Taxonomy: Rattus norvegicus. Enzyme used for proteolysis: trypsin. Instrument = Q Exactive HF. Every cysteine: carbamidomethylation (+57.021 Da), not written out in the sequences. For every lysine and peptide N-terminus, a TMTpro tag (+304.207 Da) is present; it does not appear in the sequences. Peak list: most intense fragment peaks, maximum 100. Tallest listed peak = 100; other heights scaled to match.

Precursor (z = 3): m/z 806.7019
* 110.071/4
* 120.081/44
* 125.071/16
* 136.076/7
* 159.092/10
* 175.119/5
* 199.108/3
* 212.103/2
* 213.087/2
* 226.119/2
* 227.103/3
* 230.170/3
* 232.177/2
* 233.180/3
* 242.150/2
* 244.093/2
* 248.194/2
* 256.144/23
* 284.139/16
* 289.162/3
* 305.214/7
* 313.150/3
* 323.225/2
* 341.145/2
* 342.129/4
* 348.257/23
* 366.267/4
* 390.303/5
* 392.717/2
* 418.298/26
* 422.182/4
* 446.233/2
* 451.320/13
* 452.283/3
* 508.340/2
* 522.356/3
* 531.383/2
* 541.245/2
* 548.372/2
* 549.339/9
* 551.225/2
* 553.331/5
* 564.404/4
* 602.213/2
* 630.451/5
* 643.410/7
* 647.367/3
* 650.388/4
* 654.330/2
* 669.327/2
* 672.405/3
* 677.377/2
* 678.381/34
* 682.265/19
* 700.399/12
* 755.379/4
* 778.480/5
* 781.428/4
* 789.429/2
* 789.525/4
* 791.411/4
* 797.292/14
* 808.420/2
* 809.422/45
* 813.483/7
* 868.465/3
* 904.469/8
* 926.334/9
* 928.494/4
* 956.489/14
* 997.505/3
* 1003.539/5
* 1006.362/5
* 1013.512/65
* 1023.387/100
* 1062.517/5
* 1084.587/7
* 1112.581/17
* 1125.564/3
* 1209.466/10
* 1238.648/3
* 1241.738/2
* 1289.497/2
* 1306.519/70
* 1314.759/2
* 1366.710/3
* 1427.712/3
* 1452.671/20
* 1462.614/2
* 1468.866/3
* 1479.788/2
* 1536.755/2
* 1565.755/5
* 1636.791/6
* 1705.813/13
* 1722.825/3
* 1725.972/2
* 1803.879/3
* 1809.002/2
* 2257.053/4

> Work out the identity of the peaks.
175.119: y1 +R, 422.182: y3 +CS, 551.225: y4 +E, 682.265: y5 +M, 797.292: y6 +D, 926.334: y7 +E, 1023.387: y8 +P, 1209.466: y9 +W, 1306.519: y10 +P, 1462.614: y12 +GV, 418.298: b1 +L, 549.339: b2 +M, 678.381: b3 +E, 809.422: b4 +M, 956.489: b5 +F, 1013.512: b6 +G, 1112.581: b7 +V, 1006.362: y8-NH3, 1289.497: y10-NH3, 791.411: b4-H2O, 390.303: a1, 650.388: a3, 781.428: a4, 928.494: a5, 1084.587: a7, 199.108: int. PE-CO, 227.103: int. PE, 256.144: int. PW-CO, 284.139: int. PW, 342.129: int. PED, 602.213: int. PEDME, 120.081: Imm-F, 159.092: Imm-W, 305.214: whole tag

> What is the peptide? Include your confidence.
LMEMFGVPWPEDMECSR
Reliability: 99%
Alternative assignments: n/a

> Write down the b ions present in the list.
b1, b2, b3, b4, b5, b6 and b7.

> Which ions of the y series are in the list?
y1, y3, y4, y5, y6, y7, y8, y9, y10 and y12.

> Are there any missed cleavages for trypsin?
No missed cleavages.